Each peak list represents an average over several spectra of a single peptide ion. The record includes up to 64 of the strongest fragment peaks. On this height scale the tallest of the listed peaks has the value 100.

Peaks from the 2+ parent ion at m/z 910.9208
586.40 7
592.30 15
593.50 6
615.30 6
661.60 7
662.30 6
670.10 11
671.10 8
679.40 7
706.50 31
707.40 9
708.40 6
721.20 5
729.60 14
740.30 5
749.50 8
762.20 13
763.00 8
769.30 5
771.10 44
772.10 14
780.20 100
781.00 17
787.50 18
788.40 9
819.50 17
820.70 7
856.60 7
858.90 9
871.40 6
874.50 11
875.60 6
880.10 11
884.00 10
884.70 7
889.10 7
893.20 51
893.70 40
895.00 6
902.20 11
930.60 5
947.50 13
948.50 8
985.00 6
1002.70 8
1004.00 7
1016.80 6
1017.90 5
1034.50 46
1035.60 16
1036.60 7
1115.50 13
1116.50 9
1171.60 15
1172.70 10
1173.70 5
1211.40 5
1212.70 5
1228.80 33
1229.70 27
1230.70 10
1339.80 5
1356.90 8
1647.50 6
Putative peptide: FDTTQGHSQINGC[Carbamidomethyl]TVR (prob. 99%)
Cleavages seen: 10 of 15 | Protein match: Tryptophanase (tnaA, P0A853) | Protein positions: 136-151
Annotation:
- y10^2+, 586.40
- y5, 592.30
- y12-H2O^2+, 670.10
- y6, 706.50
- y6 isotope, 707.40
- y13^2+, 729.60
- b7-H2O, 769.30
- y14-H2O^2+, 771.10
- y14^2+, 780.20
- b7, 787.50
- b7 isotope, 788.40
- y7, 819.50
- b8-H2O, 856.60
- b8, 874.50
- b8 isotope, 875.60
- prec-H2O^2+, 902.20
- y8-NH3, 930.60
- y8, 947.50
- y8 isotope, 948.50
- b9, 1002.70
- y9, 1034.50
- y9 isotope, 1035.60
- b10, 1115.50
- b10 isotope, 1116.50
- y10, 1171.60
- y10 isotope, 1172.70
- b11-NH3, 1212.70
- y11, 1228.80
- y12-NH3, 1339.80
- y12, 1356.90

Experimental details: Derived from Escherichia coli. Ion dissociation was performed by CID. Low-resolution MS/MS; allow 0.5 m/z on fragment masses.